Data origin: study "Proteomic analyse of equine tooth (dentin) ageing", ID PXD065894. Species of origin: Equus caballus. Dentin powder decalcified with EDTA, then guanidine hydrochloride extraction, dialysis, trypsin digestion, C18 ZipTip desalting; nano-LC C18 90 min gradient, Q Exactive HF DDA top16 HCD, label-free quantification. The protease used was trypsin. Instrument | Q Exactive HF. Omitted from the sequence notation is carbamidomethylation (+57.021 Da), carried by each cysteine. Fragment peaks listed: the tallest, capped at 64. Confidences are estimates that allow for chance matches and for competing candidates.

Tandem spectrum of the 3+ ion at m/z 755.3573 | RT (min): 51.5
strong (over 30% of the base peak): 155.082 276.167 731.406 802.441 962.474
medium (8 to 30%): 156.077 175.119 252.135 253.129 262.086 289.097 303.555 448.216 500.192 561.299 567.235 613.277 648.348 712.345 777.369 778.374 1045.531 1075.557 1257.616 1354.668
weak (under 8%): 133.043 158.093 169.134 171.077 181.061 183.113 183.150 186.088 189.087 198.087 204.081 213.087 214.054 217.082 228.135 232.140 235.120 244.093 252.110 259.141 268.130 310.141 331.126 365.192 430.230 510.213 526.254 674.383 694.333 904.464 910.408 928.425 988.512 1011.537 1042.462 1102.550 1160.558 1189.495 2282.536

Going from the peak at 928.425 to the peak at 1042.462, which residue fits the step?
The residue mass of asparagine (N) is 114.043, which matches the gap of 114.037.

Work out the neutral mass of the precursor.
Taking the proton mass 1.00728 off the m/z and then multiplying by 3 gives 2263.050 Da.

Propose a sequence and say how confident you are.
{"TM[+15.9949]HNLVSENM[+15.9949]LCAGILGDTR": 0.98}

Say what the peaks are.
276.167,y2
962.474,y9
802.441,y8
731.406,y7
561.299,y5
712.345,b6
448.216,y4
175.119,y1
613.277,b5
289.097,int. CAG
1075.557,y10
500.192,b4
648.348,b6-CH4SO
262.086,int. NM[+15.9949]
133.043,immonium C(cam)
674.383,y6
259.141,y2-NH3
331.126,int. SEN
252.110,int. HN
217.082,int. SE
189.087,int. SE-CO
244.093,int. EN
228.135,int. NL
158.093,y1-NH3
928.425,b8
1189.495,b10
694.333,b6-H2O
365.192,int. HNL
910.408,b8-H2O
1042.462,b9